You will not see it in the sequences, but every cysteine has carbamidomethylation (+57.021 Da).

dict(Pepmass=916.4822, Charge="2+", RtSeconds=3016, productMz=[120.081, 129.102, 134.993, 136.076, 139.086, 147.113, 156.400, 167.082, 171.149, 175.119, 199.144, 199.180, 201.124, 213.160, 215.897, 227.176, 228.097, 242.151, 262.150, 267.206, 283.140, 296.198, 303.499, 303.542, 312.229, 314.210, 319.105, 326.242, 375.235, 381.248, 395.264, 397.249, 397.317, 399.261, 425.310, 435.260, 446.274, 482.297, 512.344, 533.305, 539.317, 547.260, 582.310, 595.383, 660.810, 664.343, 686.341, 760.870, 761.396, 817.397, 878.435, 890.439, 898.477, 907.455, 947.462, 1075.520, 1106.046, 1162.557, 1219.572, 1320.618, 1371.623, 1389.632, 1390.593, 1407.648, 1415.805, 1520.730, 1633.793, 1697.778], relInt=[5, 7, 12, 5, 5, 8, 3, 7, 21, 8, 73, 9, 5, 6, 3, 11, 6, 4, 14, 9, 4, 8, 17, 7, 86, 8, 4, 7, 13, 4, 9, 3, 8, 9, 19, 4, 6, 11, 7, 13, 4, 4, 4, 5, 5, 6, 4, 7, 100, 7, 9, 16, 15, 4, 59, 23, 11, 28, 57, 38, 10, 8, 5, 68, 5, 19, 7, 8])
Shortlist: {"VVILSTGSQGEPMSALSR": "99%"}
Monoisotopic mass: 1830.9509 Da | Bond coverage: 16 of 17 | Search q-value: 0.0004 | Order taken from the database: none
Assignments: {"a2+": 171.149, "y1+": 175.119, "b2+": 199.144, "internal-IL-CO": 199.180, "internal-LS": 201.124, "internal-VI": 213.160, "internal-IL": 227.176, "y2+": 262.150, "internal-ILS-H2O": 296.198, "b3+": 312.229, "internal-ILS": 314.210, "internal-VIL": 326.242, "y3+": 375.235, "a4+": 397.317, "b4+": 425.310, "y4+": 446.274, "b5+": 512.344, "y5+": 533.305, "b6-H2O+": 595.383, "y13++": 660.810, "y6+": 664.343, "y15++": 760.870, "y7+": 761.396, "y8+": 890.439, "y9+": 947.462, "y10+": 1075.520, "y11+": 1162.557, "y12+": 1219.572, "y13+": 1320.618, "y14-H2O+": 1389.632, "y14+": 1407.648, "y15+": 1520.730}

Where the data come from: Source species: Cohnella sp. The peptides result from digestion with trypsin. MS/MS on Q Exactive HF, fragmentation by HCD.